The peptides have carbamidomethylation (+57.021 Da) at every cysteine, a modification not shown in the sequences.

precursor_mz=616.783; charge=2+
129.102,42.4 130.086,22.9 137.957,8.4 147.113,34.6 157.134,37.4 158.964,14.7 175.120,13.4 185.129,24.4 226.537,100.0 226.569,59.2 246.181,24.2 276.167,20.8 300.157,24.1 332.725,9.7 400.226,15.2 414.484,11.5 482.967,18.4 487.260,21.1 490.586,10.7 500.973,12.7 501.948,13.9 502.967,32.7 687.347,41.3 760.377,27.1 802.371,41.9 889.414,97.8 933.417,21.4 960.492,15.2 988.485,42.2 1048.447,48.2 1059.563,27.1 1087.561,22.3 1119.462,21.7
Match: LADMDAESGPAR
Match confidence: firm
Mods: none
Monoisotopic mass: 1231.5503 Da
Intensity explained: 32%
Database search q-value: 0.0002
Protein match: ABC transporter domain-containing protein (FOMPIDRAFT_1037646, S8DZW0)
Location: 324-335
Order not fixed by the main ion series: A6-E7, G9-A11
Identified fragments: y1 175.120 | y4 400.226 | y5 487.260 | y7 687.347 | y8 802.371 | y9 933.417 | y10 1048.447 | y11 1119.462 | b2 185.129 | b3 300.157 | a2 157.134
Another precursor seems to contribute: RVQFGGDEVVK/2 at m/z 617.33, with y1 147.113 | y2 246.181 | b7 760.377 | b8 889.414 | b9 988.485 | b10 1087.561

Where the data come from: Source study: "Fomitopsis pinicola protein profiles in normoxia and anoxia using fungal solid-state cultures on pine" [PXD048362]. Species: Fomitopsis pinicola. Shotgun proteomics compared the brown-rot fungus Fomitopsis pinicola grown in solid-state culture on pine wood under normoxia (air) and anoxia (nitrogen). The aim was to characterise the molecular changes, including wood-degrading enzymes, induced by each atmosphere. Proteins were cut into peptides with trypsin. Run on Orbitrap Exploris 480.